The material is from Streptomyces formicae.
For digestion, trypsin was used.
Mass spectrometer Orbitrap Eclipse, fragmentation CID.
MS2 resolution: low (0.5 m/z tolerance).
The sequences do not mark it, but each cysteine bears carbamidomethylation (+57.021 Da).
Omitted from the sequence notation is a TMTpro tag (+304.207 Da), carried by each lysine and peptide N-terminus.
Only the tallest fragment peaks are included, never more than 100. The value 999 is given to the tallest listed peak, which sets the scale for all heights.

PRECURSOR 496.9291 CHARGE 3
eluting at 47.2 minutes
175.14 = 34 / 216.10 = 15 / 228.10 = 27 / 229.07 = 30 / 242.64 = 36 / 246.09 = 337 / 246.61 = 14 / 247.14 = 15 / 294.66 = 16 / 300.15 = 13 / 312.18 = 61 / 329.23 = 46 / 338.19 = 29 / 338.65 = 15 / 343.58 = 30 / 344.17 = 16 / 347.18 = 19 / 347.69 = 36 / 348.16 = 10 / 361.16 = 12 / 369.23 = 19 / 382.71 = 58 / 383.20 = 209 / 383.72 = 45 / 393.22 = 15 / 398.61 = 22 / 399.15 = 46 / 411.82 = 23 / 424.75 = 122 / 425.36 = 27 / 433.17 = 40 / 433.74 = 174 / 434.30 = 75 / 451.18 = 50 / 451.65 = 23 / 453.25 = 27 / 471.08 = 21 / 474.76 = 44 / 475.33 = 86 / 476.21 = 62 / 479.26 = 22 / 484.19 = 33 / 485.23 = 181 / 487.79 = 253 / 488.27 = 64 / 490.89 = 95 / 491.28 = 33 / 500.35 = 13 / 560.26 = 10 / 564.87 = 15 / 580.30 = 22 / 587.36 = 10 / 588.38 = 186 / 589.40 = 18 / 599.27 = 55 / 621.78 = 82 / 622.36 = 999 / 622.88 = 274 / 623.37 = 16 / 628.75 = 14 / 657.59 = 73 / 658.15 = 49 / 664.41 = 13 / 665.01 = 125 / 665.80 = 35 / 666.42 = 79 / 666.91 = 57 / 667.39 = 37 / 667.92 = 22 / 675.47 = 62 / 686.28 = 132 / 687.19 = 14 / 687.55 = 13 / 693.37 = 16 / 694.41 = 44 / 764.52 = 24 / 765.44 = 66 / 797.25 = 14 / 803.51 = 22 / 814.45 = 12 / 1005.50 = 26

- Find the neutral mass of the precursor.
  Evaluating 3 × (m/z − 1.00728) gives 1487.765 Da.

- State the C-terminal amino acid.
  Arginine, i.e. R.

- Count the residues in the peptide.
  Its length is 11 residues.

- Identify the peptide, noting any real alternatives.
  1. LGLSQSDGDHR - 0.99

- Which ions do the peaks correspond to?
  b3 (588.38); y6 (686.28); prec-H2O+++ (490.89); b2 (475.33); b4 (675.47); y2 (312.18); y5 (599.27); y8++ (451.18); y4++ (242.64); y1 (175.14); y4 (484.19); y6++ (343.58); b7 (1005.50); b5 (803.51); b3 iso1 (589.40); y6 iso1 (687.19)

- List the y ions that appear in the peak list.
  y1, y2, y4, y5, y6 and y8.

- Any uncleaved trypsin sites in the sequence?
  Count: 0.

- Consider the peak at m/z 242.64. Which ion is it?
  The m/z 242.64 peak is y4++, meaning the last 4 residues (GDHR), charge 2+.

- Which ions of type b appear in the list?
  b2, b3, b4, b5 and b7.